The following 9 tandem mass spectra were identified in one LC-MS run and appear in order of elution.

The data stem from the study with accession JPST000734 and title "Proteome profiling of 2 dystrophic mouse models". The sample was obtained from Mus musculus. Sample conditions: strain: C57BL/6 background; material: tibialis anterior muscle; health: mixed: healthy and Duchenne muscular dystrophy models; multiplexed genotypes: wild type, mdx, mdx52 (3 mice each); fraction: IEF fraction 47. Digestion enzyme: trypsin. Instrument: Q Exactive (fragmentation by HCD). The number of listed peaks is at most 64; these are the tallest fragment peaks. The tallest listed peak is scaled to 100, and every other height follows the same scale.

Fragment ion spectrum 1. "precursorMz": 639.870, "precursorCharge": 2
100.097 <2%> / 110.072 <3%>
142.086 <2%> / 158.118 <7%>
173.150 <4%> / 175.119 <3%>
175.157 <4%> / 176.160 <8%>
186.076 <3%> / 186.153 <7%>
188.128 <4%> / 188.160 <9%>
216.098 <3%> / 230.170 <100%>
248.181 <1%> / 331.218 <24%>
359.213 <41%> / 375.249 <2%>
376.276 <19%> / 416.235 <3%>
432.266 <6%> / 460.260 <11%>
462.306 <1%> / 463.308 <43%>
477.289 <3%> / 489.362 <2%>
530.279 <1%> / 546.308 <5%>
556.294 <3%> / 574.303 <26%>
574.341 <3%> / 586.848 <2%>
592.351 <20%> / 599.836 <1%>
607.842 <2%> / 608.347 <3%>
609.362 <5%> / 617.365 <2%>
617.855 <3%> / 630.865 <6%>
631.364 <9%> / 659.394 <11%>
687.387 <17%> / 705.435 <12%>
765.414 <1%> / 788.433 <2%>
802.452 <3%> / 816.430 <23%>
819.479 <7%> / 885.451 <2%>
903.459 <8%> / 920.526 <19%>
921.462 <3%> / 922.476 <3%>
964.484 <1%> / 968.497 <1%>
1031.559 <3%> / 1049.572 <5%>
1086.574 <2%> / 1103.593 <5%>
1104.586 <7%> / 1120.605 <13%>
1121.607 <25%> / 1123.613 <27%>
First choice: [TMT6plex]-ETNLESK[TMT6plex] [very high, 99%]
Share of listed intensity explained: 69%
What each peak is:
mz,ion
216.098,TN internal
230.170,tag ion
331.218,a1
359.213,b1
376.276,y1
432.266,a2
460.260,b2
463.308,y2
546.308,a3
556.294,b3-18
574.303,b3
574.341,y3-18
592.351,y3
630.865,p-18^2
631.364,p-18^2+i
659.394,a4
687.387,b4
705.435,y4
788.433,a5
802.452,y5-17
816.430,b5
819.479,y5
885.451,b6-18
903.459,b6
920.526,y6

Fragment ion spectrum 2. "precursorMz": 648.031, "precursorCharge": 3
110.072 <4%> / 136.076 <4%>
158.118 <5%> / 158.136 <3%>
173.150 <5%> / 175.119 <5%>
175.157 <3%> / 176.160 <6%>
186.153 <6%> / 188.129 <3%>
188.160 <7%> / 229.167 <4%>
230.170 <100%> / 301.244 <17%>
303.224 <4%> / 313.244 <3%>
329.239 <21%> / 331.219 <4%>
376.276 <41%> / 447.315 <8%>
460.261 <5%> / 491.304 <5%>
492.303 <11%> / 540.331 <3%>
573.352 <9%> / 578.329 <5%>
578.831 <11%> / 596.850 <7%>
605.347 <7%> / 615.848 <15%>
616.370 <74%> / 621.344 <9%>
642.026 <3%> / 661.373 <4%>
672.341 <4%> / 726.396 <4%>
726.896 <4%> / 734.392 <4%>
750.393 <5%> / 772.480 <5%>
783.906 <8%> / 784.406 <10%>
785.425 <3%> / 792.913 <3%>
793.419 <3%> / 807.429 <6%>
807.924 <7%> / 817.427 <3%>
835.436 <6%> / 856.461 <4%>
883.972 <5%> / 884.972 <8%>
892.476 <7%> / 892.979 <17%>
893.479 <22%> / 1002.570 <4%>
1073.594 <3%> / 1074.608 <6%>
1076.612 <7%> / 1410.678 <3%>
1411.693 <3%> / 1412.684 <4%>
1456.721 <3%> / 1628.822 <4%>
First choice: [TMT6plex]-VYEEK[TMT6plex]TENDK[TMT6plex] [very high, 99%]
Share of listed intensity explained: 48%
What each peak is:
mz,ion
136.076,immonium Y
230.170,tag ion
301.244,a1
329.239,b1
376.276,y1
491.304,y2
492.303,b2
596.850,y6^2
605.347,y3
621.344,b3
642.026,p-18^3
661.373,y7^2
726.396,b8^2
726.896,b8^2+i
734.392,y4
750.393,b4
783.906,b9^2
784.406,b9^2+i
807.429,y9^2
807.924,y9^2+i
817.427,y5-18
835.436,y5

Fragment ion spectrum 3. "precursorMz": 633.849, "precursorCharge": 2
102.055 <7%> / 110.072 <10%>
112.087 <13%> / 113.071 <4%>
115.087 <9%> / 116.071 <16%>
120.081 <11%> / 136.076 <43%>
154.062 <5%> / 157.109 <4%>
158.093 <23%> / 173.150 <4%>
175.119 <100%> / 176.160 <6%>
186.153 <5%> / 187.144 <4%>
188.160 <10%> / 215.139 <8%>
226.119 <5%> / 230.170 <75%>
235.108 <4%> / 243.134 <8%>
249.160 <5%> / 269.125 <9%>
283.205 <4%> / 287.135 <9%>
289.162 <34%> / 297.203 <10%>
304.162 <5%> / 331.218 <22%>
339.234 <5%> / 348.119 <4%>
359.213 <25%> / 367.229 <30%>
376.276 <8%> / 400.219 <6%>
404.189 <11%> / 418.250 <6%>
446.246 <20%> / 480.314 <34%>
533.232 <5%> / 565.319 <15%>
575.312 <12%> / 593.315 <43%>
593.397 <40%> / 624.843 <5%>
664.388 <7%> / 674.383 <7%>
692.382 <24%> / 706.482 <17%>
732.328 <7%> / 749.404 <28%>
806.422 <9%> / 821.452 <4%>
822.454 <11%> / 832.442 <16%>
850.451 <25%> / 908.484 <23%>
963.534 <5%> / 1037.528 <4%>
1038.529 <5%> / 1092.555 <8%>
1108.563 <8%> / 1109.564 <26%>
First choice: [TMT6plex]-ESFVGTLER [very high, 99%]
Share of listed intensity explained: 59%
What each peak is:
mz,ion
102.055,immonium E
112.087,immonium R-17
120.081,immonium F
157.109,y1-18
158.093,y1-17
175.119,y1
187.144,TL-28 internal
215.139,TL internal
230.170,tag ion
235.108,SF internal
243.134,LE internal
287.135,y2-17
304.162,y2
331.218,a1
359.213,b1
400.219,y3-17
418.250,a2
446.246,b2
565.319,a3
575.312,y5
593.315,b3
624.843,p-18^2
664.388,a4
674.383,y6
692.382,b4
749.404,b5
821.452,y7
822.454,a6
832.442,b6-18
850.451,b6
908.484,y8
963.534,b7
Further peaks fit a co-eluting peptide: [TMT6plex]-HILIYSDVAQEDGGR, 3+, precursor 634.67. Ions: y3 289.162, y4 404.189, b2 480.314, y5 533.232, b3 593.397, b4 706.482, y7 732.328

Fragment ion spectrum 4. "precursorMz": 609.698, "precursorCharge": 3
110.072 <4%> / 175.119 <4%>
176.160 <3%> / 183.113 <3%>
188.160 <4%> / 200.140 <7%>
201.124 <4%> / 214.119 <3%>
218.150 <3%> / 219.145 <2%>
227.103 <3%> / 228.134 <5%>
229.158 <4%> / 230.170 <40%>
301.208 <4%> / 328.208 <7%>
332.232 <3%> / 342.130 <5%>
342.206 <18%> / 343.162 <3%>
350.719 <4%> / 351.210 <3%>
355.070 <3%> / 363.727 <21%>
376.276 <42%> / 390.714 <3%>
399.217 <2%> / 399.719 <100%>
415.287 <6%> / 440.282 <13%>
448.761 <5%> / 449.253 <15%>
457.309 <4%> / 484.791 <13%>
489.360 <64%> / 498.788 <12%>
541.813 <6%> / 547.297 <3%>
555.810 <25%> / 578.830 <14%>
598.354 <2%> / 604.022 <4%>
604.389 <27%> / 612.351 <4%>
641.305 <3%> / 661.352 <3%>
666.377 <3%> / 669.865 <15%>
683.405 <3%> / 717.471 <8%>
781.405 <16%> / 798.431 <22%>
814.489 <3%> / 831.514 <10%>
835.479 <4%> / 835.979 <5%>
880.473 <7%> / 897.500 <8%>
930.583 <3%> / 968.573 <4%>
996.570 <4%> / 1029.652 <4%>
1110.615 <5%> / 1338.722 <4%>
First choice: [TMT6plex]-ARPEDVVNLDLK[TMT6plex] [very high, 99%]
Share of listed intensity explained: 81%
What each peak is:
mz,ion
200.140,NL-28 internal
214.119,VN internal
227.103,PE internal
228.134,NL internal
229.158,b2^2
230.170,tag ion
301.208,b1
342.130,PED internal
342.206,b4^2
343.162,NLD internal
376.276,y1
390.714,b5-18^2
399.719,b5^2
440.282,b2-17
449.253,b6^2
457.309,b2
489.360,y2
498.788,b7^2
547.297,b8-17^2
555.810,b8^2
604.022,p-17^3
604.389,y3
612.351,b9^2
661.352,b10-17^2
666.377,b4-17
669.865,b10^2
683.405,b4
717.471,y4
781.405,b5-17
798.431,b5
814.489,y5-17
831.514,y5
880.473,b6-17
897.500,b6
930.583,y6
968.573,a7
996.570,b7
1029.652,y7
1110.615,b8
1338.722,b10

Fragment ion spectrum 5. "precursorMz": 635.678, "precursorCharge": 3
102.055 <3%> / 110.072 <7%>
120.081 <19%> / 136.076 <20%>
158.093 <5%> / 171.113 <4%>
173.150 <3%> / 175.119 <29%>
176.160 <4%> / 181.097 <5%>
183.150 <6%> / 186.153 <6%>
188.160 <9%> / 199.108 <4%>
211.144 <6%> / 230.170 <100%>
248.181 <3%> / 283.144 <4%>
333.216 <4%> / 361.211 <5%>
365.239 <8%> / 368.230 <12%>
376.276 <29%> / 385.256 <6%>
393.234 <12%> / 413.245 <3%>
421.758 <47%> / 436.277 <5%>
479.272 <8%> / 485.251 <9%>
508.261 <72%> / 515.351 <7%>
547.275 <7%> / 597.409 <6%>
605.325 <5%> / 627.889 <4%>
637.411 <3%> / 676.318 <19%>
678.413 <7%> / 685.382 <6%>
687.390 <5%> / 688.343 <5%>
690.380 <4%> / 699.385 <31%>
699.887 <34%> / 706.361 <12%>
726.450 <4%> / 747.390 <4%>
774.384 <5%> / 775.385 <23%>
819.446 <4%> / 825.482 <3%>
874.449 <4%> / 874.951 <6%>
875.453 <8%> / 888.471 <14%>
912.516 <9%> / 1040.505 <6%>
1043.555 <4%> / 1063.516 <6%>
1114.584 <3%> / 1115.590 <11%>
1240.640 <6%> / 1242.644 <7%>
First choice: [TMT6plex]-YDPTIEDFYRK[TMT6plex] [very high, 99%]
Share of listed intensity explained: 60%
What each peak is:
mz,ion
102.055,immonium E
120.081,immonium F
136.076,immonium Y
171.113,PT-28 internal
181.097,PT-18 internal
199.108,PT internal
230.170,tag ion
365.239,a1
376.276,y1
393.234,b1
413.245,y4-17^2
421.758,y4^2
479.272,y5^2
508.261,b2
515.351,y2-17
678.413,y3-17
690.380,y9-18^2
699.385,y9^2
699.887,y9^2+i
706.361,b4
819.446,b5
825.482,y4-17
1063.516,b7

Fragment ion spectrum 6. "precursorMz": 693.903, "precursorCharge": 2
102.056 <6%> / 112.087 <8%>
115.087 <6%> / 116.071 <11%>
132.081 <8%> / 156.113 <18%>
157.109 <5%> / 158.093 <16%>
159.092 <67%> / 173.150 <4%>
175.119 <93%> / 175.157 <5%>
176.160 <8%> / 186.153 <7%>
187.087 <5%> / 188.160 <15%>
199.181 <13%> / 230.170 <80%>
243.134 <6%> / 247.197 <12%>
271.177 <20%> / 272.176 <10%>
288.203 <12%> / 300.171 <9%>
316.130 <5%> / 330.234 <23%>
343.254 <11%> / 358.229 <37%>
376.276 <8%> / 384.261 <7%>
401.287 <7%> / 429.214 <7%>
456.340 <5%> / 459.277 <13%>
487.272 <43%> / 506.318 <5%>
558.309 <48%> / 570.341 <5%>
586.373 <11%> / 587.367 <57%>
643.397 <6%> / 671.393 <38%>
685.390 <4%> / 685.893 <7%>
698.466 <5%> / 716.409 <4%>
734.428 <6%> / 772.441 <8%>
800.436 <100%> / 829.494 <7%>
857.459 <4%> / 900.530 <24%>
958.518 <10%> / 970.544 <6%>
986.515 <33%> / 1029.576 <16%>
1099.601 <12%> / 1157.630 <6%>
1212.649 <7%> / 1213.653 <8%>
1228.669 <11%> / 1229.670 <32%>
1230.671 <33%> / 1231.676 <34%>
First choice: [TMT6plex]-QEALEWLIR [very high, 99%]
Share of listed intensity explained: 74%
What each peak is:
mz,ion
102.056,immonium E
112.087,immonium R-17
157.109,y1-18
158.093,y1-17
159.092,immonium W
175.119,y1
230.170,tag ion
243.134,LE internal
271.177,y2-17
272.176,WL-28 internal
288.203,y2
300.171,WL internal
316.130,EW internal
330.234,a1
358.229,b1
384.261,y3-17
401.287,y3
429.214,LEW internal
459.277,a2
487.272,b2
558.309,b3
570.341,y4-17
587.367,y4
643.397,a4
671.393,b4
685.390,p-17^2
685.893,p-17^2+i
716.409,y5
772.441,a5
800.436,b5
829.494,y6
900.530,y7
958.518,a6
986.515,b6
1029.576,y8
1099.601,b7

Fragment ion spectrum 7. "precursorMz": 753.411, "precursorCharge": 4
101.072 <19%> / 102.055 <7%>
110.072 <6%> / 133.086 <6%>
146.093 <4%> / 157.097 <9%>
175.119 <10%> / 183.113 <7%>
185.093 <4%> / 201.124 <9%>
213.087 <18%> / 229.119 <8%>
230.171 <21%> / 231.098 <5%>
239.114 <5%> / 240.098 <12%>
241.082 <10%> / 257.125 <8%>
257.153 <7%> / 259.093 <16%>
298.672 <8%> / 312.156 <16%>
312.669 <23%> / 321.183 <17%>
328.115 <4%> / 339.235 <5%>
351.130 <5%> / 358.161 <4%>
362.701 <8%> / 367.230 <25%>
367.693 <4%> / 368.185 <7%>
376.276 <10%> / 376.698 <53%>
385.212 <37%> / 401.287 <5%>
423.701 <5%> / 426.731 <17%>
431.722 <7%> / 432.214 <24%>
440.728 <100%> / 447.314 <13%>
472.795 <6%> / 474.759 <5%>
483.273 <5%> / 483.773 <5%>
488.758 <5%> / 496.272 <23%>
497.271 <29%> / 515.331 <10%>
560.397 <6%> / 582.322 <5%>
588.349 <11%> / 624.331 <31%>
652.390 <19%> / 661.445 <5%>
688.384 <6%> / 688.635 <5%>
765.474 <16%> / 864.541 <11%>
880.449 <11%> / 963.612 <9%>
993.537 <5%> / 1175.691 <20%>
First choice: [TMT6plex]-HEQQQLLGVEEVTDPDVVLHNLLR [very high, 99%]
Share of listed intensity explained: 76%
What each peak is:
mz,ion
101.072,immonium Q
102.055,immonium E
110.072,immonium H
157.097,GV internal
175.119,y1
183.113,VT-18 internal
185.093,DP-28 internal
201.124,VT internal
213.087,DP internal
229.119,VE internal
230.171,tag ion
231.098,EE-28 internal
241.082,EE-18 internal
257.125,QQ internal
259.093,EE internal
312.156,PDV internal
312.669,b3^2
328.115,DPD internal
339.235,a1
358.161,VEE internal
367.230,b1
367.693,b4-18^2
368.185,b4-17^2
376.698,b4^2
401.287,y3
431.722,b5-18^2
432.214,b5-17^2
440.728,b5^2
488.758,b6-17^2
496.272,b2
497.271,b6^2
515.331,y4
582.322,b8^2
588.349,y10^2
624.331,b3
652.390,y5
765.474,y6
864.541,y7
880.449,b5
963.612,y8
993.537,b6
1175.691,y10

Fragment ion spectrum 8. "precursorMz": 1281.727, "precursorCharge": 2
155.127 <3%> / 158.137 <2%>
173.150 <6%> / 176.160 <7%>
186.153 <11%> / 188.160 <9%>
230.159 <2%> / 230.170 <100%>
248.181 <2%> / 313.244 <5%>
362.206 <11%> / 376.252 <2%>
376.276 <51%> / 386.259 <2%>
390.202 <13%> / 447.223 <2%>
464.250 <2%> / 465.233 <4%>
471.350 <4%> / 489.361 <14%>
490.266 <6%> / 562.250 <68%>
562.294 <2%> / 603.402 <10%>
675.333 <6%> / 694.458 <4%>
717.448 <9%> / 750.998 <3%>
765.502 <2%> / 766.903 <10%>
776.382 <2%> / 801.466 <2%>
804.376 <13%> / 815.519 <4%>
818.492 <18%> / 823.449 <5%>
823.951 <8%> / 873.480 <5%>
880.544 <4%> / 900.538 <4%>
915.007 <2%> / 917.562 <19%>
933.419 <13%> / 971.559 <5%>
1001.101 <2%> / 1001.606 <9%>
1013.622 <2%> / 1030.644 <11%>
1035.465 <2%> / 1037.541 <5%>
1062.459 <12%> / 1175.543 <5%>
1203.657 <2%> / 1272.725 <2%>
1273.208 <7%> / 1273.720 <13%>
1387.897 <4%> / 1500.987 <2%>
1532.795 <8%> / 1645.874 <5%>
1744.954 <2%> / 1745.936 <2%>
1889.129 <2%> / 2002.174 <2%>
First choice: [TMT6plex]-C[Carbamidomethyl]GDLEEELK[TMT6plex]IVTNNLK[TMT6plex] [very high, 99%]
Share of listed intensity explained: 82%
What each peak is:
mz,ion
230.170,tag ion
362.206,a1
376.276,y1
390.202,b1
447.223,b2
471.350,y2-18
489.361,y2
562.250,b3
603.402,y3
675.333,b4
694.458,y8^2
717.448,y4
750.998,y9^2
766.903,b9^2
776.382,a5
801.466,y5-17
804.376,b5
815.519,y10^2
818.492,y5
823.449,b10^2
823.951,b10^2+i
900.538,y6-17
917.562,y6
933.419,b6
1001.101,y13^2
1013.622,y7-17
1030.644,y7
1037.541,b14^2
1062.459,b7
1175.543,b8
1272.725,p-18^2
1273.208,p-17^2
1273.720,p-17^2+i
1387.897,y8
1500.987,y9
1532.795,b9
1645.874,b10
1744.954,b11

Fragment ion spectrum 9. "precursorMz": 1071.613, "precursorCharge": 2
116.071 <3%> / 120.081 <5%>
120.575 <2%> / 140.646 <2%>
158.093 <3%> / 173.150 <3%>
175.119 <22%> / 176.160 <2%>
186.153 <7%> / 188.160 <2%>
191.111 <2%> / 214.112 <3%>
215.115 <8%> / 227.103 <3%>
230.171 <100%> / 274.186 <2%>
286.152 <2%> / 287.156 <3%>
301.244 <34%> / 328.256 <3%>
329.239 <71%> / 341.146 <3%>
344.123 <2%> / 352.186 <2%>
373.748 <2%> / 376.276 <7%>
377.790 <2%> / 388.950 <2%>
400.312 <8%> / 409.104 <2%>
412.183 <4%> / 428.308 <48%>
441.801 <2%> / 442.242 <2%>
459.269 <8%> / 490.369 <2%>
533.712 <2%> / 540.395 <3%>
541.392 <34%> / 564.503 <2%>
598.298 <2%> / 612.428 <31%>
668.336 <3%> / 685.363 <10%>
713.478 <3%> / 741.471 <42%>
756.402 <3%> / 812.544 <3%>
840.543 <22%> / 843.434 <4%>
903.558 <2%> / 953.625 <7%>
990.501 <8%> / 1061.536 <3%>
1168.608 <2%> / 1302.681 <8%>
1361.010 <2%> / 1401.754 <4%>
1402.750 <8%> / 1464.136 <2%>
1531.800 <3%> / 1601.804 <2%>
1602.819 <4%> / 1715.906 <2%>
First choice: [TMT6plex]-VVLAEVIQAFSAPENAVR [very high, 99%]
Share of listed intensity explained: 83%
What each peak is:
mz,ion
120.081,immonium F
158.093,y1-17
175.119,y1
227.103,PE internal
230.171,tag ion
274.186,y2
301.244,a1
329.239,b1
341.146,PEN internal
400.312,a2
412.183,APEN internal
428.308,b2
442.242,y4-17
459.269,y4
541.392,b3
612.428,b4
668.336,y6-17
685.363,y6
713.478,a5
741.471,b5
756.402,y7
812.544,a6
840.543,b6
843.434,y8
953.625,b7
990.501,y9
1061.536,y10
1302.681,y12
1401.754,y13